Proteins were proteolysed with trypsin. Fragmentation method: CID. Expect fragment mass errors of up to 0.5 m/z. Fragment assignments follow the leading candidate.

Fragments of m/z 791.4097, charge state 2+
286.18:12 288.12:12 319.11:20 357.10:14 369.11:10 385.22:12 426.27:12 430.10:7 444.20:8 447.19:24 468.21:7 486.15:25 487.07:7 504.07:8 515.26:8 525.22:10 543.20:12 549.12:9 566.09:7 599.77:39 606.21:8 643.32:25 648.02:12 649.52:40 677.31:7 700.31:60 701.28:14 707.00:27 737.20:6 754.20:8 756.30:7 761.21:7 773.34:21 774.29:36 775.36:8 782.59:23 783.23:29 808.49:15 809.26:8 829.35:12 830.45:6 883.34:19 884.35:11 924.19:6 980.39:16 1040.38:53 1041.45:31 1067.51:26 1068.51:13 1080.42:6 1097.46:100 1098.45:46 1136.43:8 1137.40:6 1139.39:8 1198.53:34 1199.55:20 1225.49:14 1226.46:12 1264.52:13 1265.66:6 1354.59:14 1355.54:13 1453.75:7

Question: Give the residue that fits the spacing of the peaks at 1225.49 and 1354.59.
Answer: Between the peaks lies a gap of 129.10, matching glutamate (E), for which the residue mass is 129.04.

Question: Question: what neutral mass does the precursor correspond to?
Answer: 1580.805 Da, obtained as 2 × (m/z − 1.00728).

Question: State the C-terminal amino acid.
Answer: K, that is, lysine.

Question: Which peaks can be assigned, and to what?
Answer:
606.21	y5
808.49	y7 +TT
980.39	y9 +GD
1067.51	y10 +S
1225.49	y12 +SA
1354.59	y13 +E
1453.75	y14 +V
357.10	b3 +KVE
444.20	b4 +S
515.26	b5 +A
774.29	b8 +SGD
525.22	y10-H2O(2+)
426.27	b4-H2O
756.30	b8-H2O
782.59	parent-H2O(2+)
775.36	b8+i
1068.51	y10+i
1226.46	y12+i
1355.54	y13+i

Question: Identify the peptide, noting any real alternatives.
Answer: KVESASGDTTFQALK
Assignment confidence: secure